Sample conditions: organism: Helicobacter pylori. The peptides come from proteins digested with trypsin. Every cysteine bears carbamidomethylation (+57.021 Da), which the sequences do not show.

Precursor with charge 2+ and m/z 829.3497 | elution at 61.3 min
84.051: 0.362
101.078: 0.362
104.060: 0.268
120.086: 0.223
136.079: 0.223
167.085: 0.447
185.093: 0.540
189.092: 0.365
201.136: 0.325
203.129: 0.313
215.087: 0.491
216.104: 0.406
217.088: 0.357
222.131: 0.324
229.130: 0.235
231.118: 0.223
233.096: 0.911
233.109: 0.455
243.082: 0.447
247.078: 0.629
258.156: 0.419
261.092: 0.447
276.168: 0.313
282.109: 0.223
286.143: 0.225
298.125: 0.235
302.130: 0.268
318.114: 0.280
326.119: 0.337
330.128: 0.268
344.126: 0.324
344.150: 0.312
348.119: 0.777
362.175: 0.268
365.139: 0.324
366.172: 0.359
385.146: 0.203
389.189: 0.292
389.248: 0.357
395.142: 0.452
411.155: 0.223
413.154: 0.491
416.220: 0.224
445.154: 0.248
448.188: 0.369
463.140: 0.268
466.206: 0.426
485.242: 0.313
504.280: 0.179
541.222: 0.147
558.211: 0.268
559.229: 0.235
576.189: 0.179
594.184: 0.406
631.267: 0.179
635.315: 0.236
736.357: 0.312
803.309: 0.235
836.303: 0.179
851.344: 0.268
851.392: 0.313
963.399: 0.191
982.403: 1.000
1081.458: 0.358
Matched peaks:
- 276.168: y2 +EK
- 389.248: y3 +I
- 504.280: y4 +D
- 635.315: y5 +M
- 736.357: y6 +T
- 851.392: y7 +D
- 982.403: y8 +M
- 1081.458: y9 +V
- 261.092: b2 +EM
- 258.156: y2-H2O
- 243.082: b2-H2O
- 344.126: b3-H2O
- 559.229: b5-H2O
- 233.096: a2
- 416.220: int(TSQV)
- 448.188: int(MTSQ)
Interpretation: EMTSQVMDTMDIEK
How sure: firm
PTMs: none
Matched intensity: 30%
Cleavages seen: 9 of 13
Measured neutral mass: 1656.685 Da